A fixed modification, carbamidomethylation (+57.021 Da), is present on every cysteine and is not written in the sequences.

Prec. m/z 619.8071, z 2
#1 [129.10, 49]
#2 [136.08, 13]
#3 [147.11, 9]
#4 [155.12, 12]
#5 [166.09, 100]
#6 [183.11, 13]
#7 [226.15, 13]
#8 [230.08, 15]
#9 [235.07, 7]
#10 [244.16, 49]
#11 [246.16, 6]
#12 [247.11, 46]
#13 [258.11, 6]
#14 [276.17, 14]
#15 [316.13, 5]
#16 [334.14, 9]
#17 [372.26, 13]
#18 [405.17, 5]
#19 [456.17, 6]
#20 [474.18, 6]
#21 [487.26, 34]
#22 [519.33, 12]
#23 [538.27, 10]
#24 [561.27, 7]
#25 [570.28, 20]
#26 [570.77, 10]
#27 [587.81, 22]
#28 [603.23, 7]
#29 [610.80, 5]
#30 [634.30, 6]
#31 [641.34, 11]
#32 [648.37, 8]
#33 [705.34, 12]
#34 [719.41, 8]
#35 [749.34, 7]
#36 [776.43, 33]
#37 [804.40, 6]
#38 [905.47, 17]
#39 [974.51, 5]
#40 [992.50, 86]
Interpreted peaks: 129.10 (y1-H2O), 147.11 (y1), 183.11 (b2-CH4SO), 226.15 (y2-H2O), 235.07 (internal M(+15.99)S), 244.16 (y2), 247.11 (b2), 258.11 (internal EGA), 276.17 (internal FK), 316.13 (b3-H2O), 334.14 (b3), 372.26 (y3), 519.33 (y4), 538.27 (y10-CH4SO^2), 561.27 (y10-H2O^2), 570.28 (y10^2), 587.81 (precursor-CH4SO^2), 610.80 (precursor-H2O^2), 648.37 (y5), 719.41 (y6), 776.43 (y7), 905.47 (y8), 992.50 (y9)
Candidate peptides:
* VM(+15.99)SEGAEFKPK (firm, 99%)
Mods: oxidation on M2 | Chemical formula: C54H87N13O18S | Calculated monoisotopic mass: 1237.6013 Da | Mass error: -1.3 ppm | Bonds covered: 10 of 10 | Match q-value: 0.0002 | Measured neutral mass: 1237.600 Da | Order not fixed by the main ion series: none

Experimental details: Peptides were produced with trypsin as the protease. The method of fragmentation was HCD.